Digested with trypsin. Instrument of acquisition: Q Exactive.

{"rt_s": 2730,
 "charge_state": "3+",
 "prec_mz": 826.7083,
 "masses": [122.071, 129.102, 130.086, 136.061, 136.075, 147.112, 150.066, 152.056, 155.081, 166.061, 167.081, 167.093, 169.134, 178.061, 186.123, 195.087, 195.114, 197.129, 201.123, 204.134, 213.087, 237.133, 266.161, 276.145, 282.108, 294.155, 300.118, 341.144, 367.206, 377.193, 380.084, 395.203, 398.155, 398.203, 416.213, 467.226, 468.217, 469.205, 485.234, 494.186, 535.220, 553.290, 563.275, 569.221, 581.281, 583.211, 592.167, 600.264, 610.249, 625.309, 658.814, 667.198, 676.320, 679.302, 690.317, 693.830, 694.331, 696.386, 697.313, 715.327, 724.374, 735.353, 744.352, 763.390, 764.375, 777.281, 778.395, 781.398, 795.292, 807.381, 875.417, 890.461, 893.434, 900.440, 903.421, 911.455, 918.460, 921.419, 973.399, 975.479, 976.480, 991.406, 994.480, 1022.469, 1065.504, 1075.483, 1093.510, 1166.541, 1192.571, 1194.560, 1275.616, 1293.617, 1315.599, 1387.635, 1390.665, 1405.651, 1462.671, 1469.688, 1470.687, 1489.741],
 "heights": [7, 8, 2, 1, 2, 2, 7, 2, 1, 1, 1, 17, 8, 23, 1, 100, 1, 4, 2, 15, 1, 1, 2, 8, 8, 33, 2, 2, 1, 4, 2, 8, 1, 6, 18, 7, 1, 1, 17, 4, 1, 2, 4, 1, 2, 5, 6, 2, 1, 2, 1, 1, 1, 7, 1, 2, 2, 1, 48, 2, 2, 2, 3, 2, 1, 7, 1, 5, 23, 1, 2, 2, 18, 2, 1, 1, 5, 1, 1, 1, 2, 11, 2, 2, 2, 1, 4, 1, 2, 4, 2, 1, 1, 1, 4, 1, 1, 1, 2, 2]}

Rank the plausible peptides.
GHVTWSLHGPENATPVPDS(ph)PDGK [99%]

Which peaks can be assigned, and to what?
147.112 y1 +K
204.134 y2 +G
416.213 y4 +PD
583.211 y5 +S(ph)
795.292 y7 +PD
991.406 y9 +PV
195.087 b2 +GH
294.155 b3 +V
395.203 b4 +T
581.281 b5 +W
781.398 b7 +SL
918.460 b8 +H
975.479 b9 +G
693.830 b13++
744.352 b14++ +T
129.102 y1-H2O
130.086 y1-NH3
186.123 y2-H2O
398.203 y4-H2O
485.234 y5-H3PO4
600.264 y6-H3PO4
697.313 y7-H3PO4
777.281 y7-H2O
893.434 y9-H3PO4
973.399 y9-H2O
994.480 y10-H3PO4
1405.651 y14-H3PO4
1462.671 y15-H3PO4
276.145 b3-H2O
377.193 b4-H2O
563.275 b5-H2O
763.390 b7-H2O
900.440 b8-H2O
1469.688 b14-H2O
735.353 b14-H2O++
167.093 a2
266.161 a3
367.206 a4
553.290 a5
890.461 a8
155.081 internal GP
169.134 internal PV-CO
197.129 internal PV
201.123 internal VT
213.087 internal PD
237.133 internal HV
341.144 internal PEN
380.084 internal PDS(ph)
592.167 internal PDS(ph)PD
694.331 b13++ isotope
976.480 b9 isotope
1470.687 b14-H2O isotope

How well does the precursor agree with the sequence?
Taking 826.7077 as the calculated m/z, the error equals +0.7 ppm.

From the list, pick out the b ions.
b2, b3, b4, b5, b7, b8, b9, b13 and b14.

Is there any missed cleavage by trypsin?
No missed sites.

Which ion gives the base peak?
m/z 195.087 corresponds to b2, i.e. the first 2 residues (GH), charge 1+.